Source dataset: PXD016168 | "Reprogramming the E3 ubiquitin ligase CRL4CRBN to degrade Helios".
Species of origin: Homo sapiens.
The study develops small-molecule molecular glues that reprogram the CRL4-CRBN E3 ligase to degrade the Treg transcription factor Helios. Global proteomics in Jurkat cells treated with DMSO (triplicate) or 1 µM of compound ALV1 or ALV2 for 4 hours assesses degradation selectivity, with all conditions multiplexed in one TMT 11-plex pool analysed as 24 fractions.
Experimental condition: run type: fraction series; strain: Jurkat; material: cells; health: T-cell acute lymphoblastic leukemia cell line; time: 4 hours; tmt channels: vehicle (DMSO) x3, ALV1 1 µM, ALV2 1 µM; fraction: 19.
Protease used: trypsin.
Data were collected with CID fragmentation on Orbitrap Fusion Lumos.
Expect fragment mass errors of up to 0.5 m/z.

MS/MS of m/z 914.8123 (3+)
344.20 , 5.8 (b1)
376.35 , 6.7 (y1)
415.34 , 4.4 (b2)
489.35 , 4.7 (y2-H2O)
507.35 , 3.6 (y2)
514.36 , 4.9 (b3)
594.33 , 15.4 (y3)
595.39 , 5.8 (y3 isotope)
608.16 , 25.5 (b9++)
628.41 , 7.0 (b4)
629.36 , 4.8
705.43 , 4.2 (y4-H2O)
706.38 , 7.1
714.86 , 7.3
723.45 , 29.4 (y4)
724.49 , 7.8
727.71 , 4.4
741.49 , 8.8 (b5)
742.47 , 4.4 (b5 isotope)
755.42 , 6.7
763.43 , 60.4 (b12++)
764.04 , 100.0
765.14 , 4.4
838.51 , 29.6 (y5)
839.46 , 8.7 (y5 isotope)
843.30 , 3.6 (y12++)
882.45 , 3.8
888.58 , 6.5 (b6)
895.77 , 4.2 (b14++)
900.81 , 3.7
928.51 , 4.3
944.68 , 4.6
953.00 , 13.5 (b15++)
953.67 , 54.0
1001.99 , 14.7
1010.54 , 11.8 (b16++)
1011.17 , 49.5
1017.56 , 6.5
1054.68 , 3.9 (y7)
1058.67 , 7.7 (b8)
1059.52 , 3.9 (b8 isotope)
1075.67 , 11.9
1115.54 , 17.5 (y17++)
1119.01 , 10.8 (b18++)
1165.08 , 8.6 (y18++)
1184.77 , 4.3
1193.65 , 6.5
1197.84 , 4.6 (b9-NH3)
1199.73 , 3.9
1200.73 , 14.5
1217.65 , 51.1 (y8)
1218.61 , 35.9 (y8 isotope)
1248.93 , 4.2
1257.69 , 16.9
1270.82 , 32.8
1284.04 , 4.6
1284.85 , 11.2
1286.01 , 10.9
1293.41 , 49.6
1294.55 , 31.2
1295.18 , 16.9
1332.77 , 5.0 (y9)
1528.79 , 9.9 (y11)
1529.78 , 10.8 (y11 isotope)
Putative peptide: [+229.1629]-NAVNIFGLRPVDYTDDESMK[+229.1629]
Conf.: firm, 99%
Theoretical neutral mass: 2741.4100 Da | Error: +1.8 ppm | From protein: BRCA1-associated RING domain protein 1 (BARD1, Q99728) | Residues: 521-540 | Precursor neutral mass: 2741.415 Da | Stretches of unproven order: G7-L8, P10-V11